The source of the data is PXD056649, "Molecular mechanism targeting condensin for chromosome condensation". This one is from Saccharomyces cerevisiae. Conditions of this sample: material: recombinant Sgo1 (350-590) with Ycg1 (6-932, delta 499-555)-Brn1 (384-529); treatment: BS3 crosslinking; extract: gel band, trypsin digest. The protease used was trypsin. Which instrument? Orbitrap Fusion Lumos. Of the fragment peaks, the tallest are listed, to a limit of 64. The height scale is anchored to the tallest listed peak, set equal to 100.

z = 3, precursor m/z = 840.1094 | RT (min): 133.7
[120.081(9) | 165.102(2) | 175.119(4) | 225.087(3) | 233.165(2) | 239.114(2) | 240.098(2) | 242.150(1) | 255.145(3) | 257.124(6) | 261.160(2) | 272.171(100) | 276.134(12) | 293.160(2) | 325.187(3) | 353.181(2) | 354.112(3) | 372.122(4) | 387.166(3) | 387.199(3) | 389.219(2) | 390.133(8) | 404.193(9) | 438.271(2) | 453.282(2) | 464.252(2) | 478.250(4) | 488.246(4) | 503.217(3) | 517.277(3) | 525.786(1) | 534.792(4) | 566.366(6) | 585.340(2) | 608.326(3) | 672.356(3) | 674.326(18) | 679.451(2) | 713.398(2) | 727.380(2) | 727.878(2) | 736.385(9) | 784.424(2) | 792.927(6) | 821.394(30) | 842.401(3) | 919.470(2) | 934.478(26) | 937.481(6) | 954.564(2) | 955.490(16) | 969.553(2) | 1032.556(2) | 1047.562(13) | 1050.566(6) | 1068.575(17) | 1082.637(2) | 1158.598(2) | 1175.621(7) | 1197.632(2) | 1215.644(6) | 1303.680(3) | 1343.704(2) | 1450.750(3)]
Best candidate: (ac)-EAM(ox)LKPNIIFQQLLFWTDPR
Conf.: low
Precursor neutral mass: 2517.306 Da
Identified fragments: y1 175.12, y2 272.17, y3 387.20, y4 488.25, y5 674.33, y6 821.39, y7 934.48, y8 1047.56, y9 1175.62, y10 1303.68, y11 1450.75, b3 390.13, b4 503.22, b7 842.40, b8 955.49, b8^2+ 478.25, b9 1068.58, b9^2+ 534.79, b10 1215.64, b10^2+ 608.33, b11 1343.70, b11^2+ 672.36, b12^2+ 736.39, b13^2+ 792.93, y2-NH3 255.15, y9-NH3 1158.60, b2-H2O 225.09, b3-H2O 372.12, b8-H2O 937.48, b9-H2O 1050.57, b9-H2O^2+ 525.79, b10-H2O 1197.63, b12-H2O^2+ 727.38, b12-NH3^2+ 727.88, internal IF-CO 233.17, internal QL 242.15, internal QQ 257.12, internal IF 261.16, internal FQ 276.13, internal PNI 325.19, internal M(ox)LK 389.22, internal FQQ 404.19, internal PNII 438.27, internal LKPN 453.28, internal IFQQ 517.28, internal PNIIF 585.34, internal PNIIFQ 713.40, imm F 120.08